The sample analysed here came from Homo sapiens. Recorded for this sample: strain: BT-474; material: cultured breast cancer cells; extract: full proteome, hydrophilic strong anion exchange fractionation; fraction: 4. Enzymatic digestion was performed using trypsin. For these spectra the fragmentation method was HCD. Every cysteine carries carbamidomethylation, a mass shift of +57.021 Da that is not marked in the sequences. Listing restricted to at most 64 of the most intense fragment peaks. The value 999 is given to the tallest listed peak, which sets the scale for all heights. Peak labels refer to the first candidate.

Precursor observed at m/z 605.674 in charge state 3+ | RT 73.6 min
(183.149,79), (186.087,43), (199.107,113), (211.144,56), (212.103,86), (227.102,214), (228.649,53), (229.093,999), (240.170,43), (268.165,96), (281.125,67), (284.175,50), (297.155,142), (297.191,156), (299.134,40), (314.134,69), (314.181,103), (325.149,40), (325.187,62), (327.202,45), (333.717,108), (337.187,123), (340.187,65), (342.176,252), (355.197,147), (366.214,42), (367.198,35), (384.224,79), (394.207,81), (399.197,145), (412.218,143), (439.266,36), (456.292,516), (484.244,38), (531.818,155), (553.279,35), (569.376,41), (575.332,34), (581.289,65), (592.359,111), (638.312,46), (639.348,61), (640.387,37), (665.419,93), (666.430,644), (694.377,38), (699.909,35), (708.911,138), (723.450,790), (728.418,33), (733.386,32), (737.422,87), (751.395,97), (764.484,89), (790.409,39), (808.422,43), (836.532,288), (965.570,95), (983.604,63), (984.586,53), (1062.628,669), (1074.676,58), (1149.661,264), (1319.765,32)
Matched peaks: internal PL-CO (183.149), internal PE-CO (199.107), internal PL (211.144), internal GPG (212.103), internal PE (227.102), y4^2+ (228.649), b2 (229.093), internal LGP (268.165), internal SPE (314.134), a3 (314.181), b3-NH3 (325.149), internal LGPG (325.187), y6^2+ (333.717), internal PEL (340.187), b3 (342.176), internal PGLS (355.197), b4 (399.197), y4-NH3 (439.266), y4 (456.292), y10^2+ (531.818), y5 (569.376), y11^2+ (575.332), internal PGLSPE (581.289), y6 (666.430), y14-H2O^2+ (699.909), y14^2+ (708.911), y7 (723.450), y15-H2O^2+ (728.418), y15^2+ (737.422), y8 (836.532), y9 (965.570), y10 (1062.628), y11 (1149.661), y13 (1319.765)
Rank 1: [Carbamyl]-NALGPGLSPELGPLPALR
Match confidence: 99%
Calculated mass: 1814.0050 Da
Explained intensity: 77%
Measured neutral mass: 1814.000 Da
Stretches of unproven order: N1-A2, G6-L7, P15-R18